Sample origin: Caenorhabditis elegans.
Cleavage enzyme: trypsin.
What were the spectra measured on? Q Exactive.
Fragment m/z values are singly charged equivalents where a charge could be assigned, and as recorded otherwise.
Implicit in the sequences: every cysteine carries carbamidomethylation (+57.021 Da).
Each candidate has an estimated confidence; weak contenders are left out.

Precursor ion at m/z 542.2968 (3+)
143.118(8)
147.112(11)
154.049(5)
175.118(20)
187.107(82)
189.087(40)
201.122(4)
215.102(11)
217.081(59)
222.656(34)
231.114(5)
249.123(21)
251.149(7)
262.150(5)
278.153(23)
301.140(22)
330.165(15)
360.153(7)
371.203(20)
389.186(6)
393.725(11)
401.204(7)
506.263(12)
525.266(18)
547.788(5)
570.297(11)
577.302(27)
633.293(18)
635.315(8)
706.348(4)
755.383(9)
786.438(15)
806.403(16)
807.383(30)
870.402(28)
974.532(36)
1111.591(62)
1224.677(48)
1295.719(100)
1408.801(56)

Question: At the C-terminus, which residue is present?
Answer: R = arginine.

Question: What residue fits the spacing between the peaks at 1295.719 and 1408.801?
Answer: Here the gap is 113.082, a match for leucine or isoleucine (L/I) with its residue mass of 113.084.

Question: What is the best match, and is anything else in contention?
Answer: SELAIHLSNTDLRR
Probability: 99%
Also possible: none found

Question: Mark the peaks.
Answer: 175.118 y1, 189.087 a2, 201.122 internal LS, 217.081 b2, 222.656 y3^2+, 251.149 internal IH, 330.165 b3, 401.204 b4, 525.266 b10-NH3^2+, 547.788 y9-NH3^2+, 974.532 y8, 1111.591 y9, 1224.677 y10, 1295.719 y11, 1408.801 y12

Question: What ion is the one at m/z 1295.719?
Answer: The peak at m/z 1295.719 is assigned to y11, which represents the last 11 residues (AIHLSNTDLRR), charge 1+.

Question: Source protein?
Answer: RNA cytidine acetyltransferase (nath-10, O01757), residues 816 to 829.

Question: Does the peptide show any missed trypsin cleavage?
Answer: Missed cleavage count: 1; located after R13.